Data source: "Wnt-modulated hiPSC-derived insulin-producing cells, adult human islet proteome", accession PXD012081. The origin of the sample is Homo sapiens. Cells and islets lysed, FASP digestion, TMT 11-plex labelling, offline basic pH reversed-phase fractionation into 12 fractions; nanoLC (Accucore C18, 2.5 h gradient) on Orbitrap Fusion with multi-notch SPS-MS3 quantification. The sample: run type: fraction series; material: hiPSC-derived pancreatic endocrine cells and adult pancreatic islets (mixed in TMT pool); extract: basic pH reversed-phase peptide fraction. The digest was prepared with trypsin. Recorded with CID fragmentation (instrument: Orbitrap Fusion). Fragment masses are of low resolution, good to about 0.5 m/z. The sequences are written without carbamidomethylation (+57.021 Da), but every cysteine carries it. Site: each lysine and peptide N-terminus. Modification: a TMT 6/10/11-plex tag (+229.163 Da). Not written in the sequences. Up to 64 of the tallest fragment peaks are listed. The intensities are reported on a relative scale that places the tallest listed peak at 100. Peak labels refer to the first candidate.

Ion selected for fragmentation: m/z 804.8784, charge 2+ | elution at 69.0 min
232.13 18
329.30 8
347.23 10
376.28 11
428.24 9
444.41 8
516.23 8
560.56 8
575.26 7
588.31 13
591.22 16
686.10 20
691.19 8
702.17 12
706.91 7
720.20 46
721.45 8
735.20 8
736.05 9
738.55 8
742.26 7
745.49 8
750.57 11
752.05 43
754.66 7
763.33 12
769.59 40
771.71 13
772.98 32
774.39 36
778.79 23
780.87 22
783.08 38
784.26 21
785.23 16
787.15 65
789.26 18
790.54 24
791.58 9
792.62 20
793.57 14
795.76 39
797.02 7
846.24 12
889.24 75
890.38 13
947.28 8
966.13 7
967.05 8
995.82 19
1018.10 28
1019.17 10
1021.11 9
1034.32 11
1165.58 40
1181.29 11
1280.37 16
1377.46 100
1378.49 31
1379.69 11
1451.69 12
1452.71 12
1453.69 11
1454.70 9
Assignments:
- 232.13: y2
- 347.23: y3
- 591.22: y5
- 720.20: y6
- 1021.11: y8
- 588.31: b3
- 774.39: b4
- 889.24: b5
- 1165.58: b7
- 1377.46: b9
- 702.17: y6-18
- 795.76: precursor-18(2+)
- 890.38: b5 M+1
- 1378.49: b9 M+1
Suggested sequence: TQEWDEFPN[Deamidated]GR
Estimated confidence: 99%
Elemental formula: C68[13C]4H102N17[15N]O24; Mass error: +0.2 ppm; Intensity explained: 37%; Bond coverage: 7 of 10; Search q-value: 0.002; Observed mass: 1607.742 Da